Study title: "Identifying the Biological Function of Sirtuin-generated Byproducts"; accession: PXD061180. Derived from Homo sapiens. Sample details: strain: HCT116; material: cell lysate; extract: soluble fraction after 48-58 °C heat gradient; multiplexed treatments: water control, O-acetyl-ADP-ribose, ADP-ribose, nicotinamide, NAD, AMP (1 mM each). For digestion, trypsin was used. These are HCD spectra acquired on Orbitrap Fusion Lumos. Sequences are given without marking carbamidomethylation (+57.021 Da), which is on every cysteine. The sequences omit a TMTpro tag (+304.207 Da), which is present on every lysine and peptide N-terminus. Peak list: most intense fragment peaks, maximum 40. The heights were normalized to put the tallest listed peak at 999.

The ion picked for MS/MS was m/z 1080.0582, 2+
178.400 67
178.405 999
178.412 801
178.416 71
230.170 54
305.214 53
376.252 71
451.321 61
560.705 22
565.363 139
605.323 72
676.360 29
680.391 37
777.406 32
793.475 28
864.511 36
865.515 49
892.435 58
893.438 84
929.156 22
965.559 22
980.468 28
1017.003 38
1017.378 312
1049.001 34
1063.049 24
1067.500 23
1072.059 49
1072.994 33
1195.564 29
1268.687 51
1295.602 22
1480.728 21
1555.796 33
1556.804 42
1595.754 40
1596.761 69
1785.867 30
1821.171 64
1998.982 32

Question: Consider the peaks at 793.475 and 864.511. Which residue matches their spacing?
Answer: The spacing comes out at 71.036. That corresponds to alanine (A), residue mass 71.037.

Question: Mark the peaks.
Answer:
  451.321 y(1)
  565.363 y(2)
  680.391 y(3)
  793.475 y(4)
  864.511 y(5)
  965.559 y(6)
  376.252 b(1)
  605.323 b(4)
  676.360 b(5)
  777.406 b(6)
  892.435 b(7)
  1295.602 b(11)
  305.214 cleaved tag

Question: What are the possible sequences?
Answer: AGGDATDSSQTALDNK, 0.99

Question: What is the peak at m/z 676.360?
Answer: m/z 676.360 is labelled b(5), which refers to the first 5 residues (AGGDA), charge 1+.

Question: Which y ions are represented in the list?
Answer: y1, y2, y3, y4, y5 and y6.

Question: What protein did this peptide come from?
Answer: CLIP-associating protein 2 (CLASP2, O75122), residues 986 to 1001.

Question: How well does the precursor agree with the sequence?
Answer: Compared with the calculated m/z (1080.0572), the error amounts to +0.9 ppm.